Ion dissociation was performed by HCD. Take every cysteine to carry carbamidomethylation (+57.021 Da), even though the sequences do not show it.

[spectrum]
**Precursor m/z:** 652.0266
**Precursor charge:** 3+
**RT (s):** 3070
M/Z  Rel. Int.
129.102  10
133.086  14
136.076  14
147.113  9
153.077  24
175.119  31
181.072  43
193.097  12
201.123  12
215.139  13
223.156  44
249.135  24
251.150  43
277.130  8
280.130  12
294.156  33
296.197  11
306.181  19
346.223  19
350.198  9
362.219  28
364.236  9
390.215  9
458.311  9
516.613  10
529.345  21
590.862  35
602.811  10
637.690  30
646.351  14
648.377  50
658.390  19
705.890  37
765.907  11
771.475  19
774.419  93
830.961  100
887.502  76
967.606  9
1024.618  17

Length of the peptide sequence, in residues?
Number of residues: 17.

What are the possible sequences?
{"(+43.01)-HLLHDDRGPVLEALVAR": 0.99}

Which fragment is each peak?
175.12 → y1
458.31 → y4
529.35 → y5
658.39 → y6
771.48 → y7
1024.62 → y10
590.86 → y11^2
648.38 → y12^2
705.89 → y13^2
774.42 → y14^2
516.61 → y14^3
830.96 → y15^2
887.50 → y16^2
181.07 → b1
294.16 → b2
765.91 → y14-NH3^2
153.08 → a1
646.35 → prec-NH3^3
223.16 → LH-CO internal
251.15 → LH internal
364.24 → LLH internal